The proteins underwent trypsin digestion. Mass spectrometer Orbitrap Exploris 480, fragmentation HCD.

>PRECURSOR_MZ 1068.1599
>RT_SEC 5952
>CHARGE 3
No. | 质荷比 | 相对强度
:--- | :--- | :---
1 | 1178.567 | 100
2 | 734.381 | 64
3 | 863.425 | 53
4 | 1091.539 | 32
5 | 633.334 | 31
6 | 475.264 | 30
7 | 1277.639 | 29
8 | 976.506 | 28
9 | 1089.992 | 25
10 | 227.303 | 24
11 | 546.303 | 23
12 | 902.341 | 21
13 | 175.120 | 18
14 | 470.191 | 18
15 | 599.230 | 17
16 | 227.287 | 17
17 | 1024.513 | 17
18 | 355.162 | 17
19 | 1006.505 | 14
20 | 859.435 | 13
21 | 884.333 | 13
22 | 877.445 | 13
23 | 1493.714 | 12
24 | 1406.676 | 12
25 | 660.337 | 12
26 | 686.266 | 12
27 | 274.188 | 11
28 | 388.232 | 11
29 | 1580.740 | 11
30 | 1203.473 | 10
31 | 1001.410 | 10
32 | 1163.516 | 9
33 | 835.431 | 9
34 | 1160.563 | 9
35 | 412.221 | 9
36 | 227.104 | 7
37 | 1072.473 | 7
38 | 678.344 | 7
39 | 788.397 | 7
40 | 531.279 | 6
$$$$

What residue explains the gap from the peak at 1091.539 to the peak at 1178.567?
Observed 87.028, residue mass 87.032, matched to serine (S).

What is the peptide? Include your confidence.
GLTSATFQAFPEQDESSEVSDLETSASNVR
Confidence: secure

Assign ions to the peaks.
{"175.120": "y1", "227.104": "int. PE", "274.188": "y2", "355.162": "int. PEQ", "388.232": "y3", "412.221": "b5-H2O", "470.191": "int. PEQD", "475.264": "y4", "531.279": "b6", "546.303": "y5", "599.230": "int. PEQDE", "633.334": "y6", "660.337": "b7-H2O", "678.344": "b7", "686.266": "int. PEQDES", "734.381": "y7", "788.397": "b8-H2O", "859.435": "b9-H2O", "863.425": "y8", "877.445": "b9", "976.506": "y9", "1006.505": "b10-H2O", "1024.513": "b10", "1089.992": "y20++", "1091.539": "y10", "1160.563": "y11-H2O", "1163.516": "y21++", "1178.567": "y11", "1277.639": "y12", "1406.676": "y13", "1580.740": "y15"}

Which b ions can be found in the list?
b6, b7, b9 and b10.